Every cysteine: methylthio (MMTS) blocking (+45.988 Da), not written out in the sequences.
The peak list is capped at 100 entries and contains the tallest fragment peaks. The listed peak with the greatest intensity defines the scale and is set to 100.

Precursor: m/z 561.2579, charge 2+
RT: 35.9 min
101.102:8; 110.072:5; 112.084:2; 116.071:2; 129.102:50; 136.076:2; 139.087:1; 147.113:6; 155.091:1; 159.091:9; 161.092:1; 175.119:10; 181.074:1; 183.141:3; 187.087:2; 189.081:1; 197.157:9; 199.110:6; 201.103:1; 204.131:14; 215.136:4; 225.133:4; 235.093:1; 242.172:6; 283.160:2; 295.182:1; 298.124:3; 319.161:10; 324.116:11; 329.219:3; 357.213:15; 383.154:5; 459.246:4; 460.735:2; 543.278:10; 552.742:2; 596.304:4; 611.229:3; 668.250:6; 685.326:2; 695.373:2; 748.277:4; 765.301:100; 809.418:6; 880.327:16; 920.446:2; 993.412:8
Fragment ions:
ion	m/z
y1	175.119
y2	324.116
y5	611.229
y6	668.250
y7	765.301
y7^2	383.154
y8	880.327
y9	993.412
b3	357.213
y7-NH3	748.277
a3	329.219
precursor-NH3^2	552.742
Match: KLDPGSAECR (0.99)
PTMs: only the fixed ones
Monoisotopic mass: 1120.5005 Da
Precursor error: +0.7 ppm
Backbone bonds with an ion: 7 of 9
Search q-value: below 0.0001
Observed mass: 1120.501 Da

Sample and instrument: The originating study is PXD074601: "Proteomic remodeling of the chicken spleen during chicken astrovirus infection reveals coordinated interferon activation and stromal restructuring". The material is from Gallus gallus. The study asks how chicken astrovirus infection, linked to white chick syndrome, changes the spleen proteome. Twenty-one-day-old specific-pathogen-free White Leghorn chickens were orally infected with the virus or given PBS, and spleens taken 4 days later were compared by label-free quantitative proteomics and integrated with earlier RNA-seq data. The sample: strain: specific-pathogen-free White Leghorn; material: spleen; time: 4 days post-infection. Digest: trypsin. The instrument used was Q Exactive.